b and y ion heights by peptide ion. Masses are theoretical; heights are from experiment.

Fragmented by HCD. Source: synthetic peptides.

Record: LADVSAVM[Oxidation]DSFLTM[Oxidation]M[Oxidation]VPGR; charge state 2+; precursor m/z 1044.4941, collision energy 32
175.119	0.08 (y1)
185.128	0.09 (b2)
232.140	0.04 (y2)
300.155	0.52 (b3)
329.193	1.00 (y3)
399.224	0.08 (b4)
428.262	0.11 (y4)
486.256	0.09 (b5)
557.293	0.19 (b6)
575.297	0.10 (y5)
656.361	0.06 (b7)
722.332	0.08 (y6)
803.397	0.01 (b8)
823.380	0.19 (y7)
918.424	0.01 (b9)
936.464	0.13 (y8)
1083.533	0.09 (y9)
1152.524	0.01 (b11)
1170.565	0.15 (y10)
1285.592	0.15 (y11)
1432.627	0.16 (y12)
1531.695	0.08 (y13)
1602.732	0.04 (y14)
1689.765	0.04 (y15)

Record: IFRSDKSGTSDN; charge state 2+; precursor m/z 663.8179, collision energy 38
133.061	0.80 (y1)
248.088	0.28 (y2)
261.160	0.10 (b2)
335.120	0.14 (y3)
374.211	0.05 (b6^2)
417.261	0.27 (b3)
417.727	0.10 (b7^2)
446.238	0.09 (b8^2)
496.762	0.08 (b9^2)
540.278	0.17 (b10^2)
597.791	0.79 (b11^2)
619.320	1.00 (b5)
747.415	0.62 (b6)
834.447	0.22 (b7)
891.468	0.29 (b8)
992.516	0.13 (b9)
1066.476	0.07 (y10)
1079.548	0.09 (b10)
1194.575	0.14 (b11)

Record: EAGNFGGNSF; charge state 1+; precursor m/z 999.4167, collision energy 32
201.087	0.27 (b2)
253.118	0.53 (y2)
258.108	0.23 (b3)
367.161	0.13 (y3)
372.151	0.87 (b4)
481.204	0.30 (y5)
519.220	1.00 (b5)
576.241	0.27 (b6)
628.273	0.67 (y6)
633.263	0.20 (b7)
834.338	0.20 (b9)

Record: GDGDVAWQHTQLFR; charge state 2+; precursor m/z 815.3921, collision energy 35
173.056	0.27 (b2)
175.119	0.33 (y1)
230.077	0.15 (b3)
322.187	0.18 (y2)
345.104	0.53 (b4)
435.271	0.16 (y3)
444.173	0.13 (b5)
465.251	0.01 (y7^2)
515.210	0.11 (b6)
558.291	0.12 (y8^2)
563.330	0.22 (y4)
593.809	0.08 (y9^2)
643.344	0.07 (y10^2)
664.378	0.49 (y5)
701.289	0.05 (b7)
729.368	0.04 (y12^2)
801.437	1.00 (y6)
829.348	0.02 (b8)
929.495	0.81 (y7)
966.406	0.02 (b9)
1115.574	0.83 (y8)
1186.612	0.74 (y9)
1195.513	0.01 (b11)
1285.680	0.08 (y10)

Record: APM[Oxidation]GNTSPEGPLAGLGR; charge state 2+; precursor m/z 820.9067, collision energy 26
169.097	0.04 (b2)
175.119	0.04 (y1)
232.140	0.13 (y2)
316.133	0.04 (b3)
345.224	0.03 (y3)
373.154	0.06 (b4)
402.246	0.25 (y4)
473.283	0.10 (y5)
487.197	0.14 (b5)
588.245	0.15 (b6)
675.277	0.24 (b7)
683.420	0.10 (y7)
736.862	0.13 (y15^2)
740.441	0.27 (y8)
785.388	0.51 (y16^2)
869.484	0.04 (y9)
901.372	0.12 (b9)
958.393	0.03 (b10)
966.537	1.00 (y10)
1053.569	0.41 (y11)
1154.616	0.21 (y12)
1168.530	0.04 (b12)
1239.567	0.07 (b13)
1268.659	0.05 (y13)
1296.589	0.01 (b14)
1325.681	0.17 (y14)
1409.673	0.04 (b15)
1472.716	0.07 (y15)

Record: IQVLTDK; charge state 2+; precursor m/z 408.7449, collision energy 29
147.113	0.16 (y1)
238.639	0.01 (y4^2)
242.150	0.46 (b2)
262.140	0.27 (y2)
341.218	0.09 (b3)
352.203	0.01 (y6^2)
363.187	0.52 (y3)
476.271	0.39 (y4)
575.340	1.00 (y5)
703.398	0.45 (y6)